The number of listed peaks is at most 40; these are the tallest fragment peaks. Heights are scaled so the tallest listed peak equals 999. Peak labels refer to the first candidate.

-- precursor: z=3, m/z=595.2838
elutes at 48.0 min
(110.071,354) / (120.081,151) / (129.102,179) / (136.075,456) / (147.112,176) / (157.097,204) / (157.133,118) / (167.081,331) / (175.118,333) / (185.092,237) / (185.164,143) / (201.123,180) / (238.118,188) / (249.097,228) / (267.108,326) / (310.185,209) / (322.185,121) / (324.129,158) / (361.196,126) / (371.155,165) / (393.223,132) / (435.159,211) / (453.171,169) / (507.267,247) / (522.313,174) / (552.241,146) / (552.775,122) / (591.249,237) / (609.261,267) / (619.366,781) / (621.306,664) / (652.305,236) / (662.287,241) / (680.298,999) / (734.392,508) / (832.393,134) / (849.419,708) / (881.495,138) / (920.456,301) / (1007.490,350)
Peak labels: [(175.118, "y1"), (322.185, "y2"), (393.223, "y3"), (507.267, "y4"), (621.306, "y5"), (734.392, "y6"), (849.419, "y7"), (920.456, "y8"), (1007.490, "y9"), (552.775, "y10^2"), (267.108, "b2"), (324.129, "b3"), (453.171, "b4"), (552.241, "b5"), (609.261, "b6"), (680.298, "b7"), (832.393, "y7-NH3"), (249.097, "b2-H2O"), (435.159, "b4-H2O"), (591.249, "b6-H2O"), (662.287, "b7-H2O"), (652.305, "a7"), (129.102, "internal-VG-CO"), (157.097, "internal-VG"), (167.081, "internal-PS-H2O"), (185.092, "internal-PS"), (371.155, "internal-PSAN(deam)"), (110.071, "imm. H"), (120.081, "imm. F")]
What it could be:
- EHGEVGAPSAN(deam)LNNAFR 0.99
Modifications: deamidation on N11 | Chemical formula: C75H114N24O27 | Calculated mass: 1782.8285 Da | Bond coverage: 15 of 16 | Protein match: FACT complex subunit spt16 (dre4, Q8IRG6) | Protein positions: 613-629 | Species: Drosophila melanogaster | Order not fixed by the main ion series: E1-H2

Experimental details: The sample under study is from Drosophila melanogaster. Enzyme used for proteolysis: trypsin. Instrument and fragmentation method: Q Exactive, HCD.